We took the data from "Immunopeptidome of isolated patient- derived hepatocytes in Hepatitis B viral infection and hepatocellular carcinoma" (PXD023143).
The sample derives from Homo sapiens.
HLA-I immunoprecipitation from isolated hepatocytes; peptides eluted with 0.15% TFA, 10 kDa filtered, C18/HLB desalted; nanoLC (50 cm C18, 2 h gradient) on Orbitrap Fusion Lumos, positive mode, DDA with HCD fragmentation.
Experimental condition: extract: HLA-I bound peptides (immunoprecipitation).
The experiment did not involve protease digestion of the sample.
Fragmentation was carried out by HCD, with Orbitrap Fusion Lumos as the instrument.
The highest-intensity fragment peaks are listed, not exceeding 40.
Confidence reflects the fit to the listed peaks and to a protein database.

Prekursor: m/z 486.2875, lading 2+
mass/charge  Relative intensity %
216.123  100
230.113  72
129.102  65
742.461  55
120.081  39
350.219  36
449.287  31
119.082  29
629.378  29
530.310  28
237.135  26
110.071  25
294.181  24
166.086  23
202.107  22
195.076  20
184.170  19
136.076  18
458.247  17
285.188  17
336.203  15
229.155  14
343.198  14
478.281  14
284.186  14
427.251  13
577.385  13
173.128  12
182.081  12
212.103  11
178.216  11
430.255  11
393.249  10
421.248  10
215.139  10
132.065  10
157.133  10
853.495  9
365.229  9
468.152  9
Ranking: {"TQIVHVKF": "very high"}
PTMs: none | Monoisotopic mass: 970.5600 Da | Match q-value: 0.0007 | Order not fixed by the main ion series: T1-Q2
Peak annotations: 166.086 = y1; 294.181 = y2; 393.249 = y3; 530.310 = y4; 629.378 = y5; 742.461 = y6; 230.113 = b2; 343.198 = b3; 853.495 = y7-17; 427.251 = y7-17^2; 212.103 = b2-18; 336.203 = int VHV; 350.219 = int IVH; 365.229 = int HVK; 449.287 = int IVHV; 478.281 = int QIVH; 110.071 = imm(H); 120.081 = imm(F)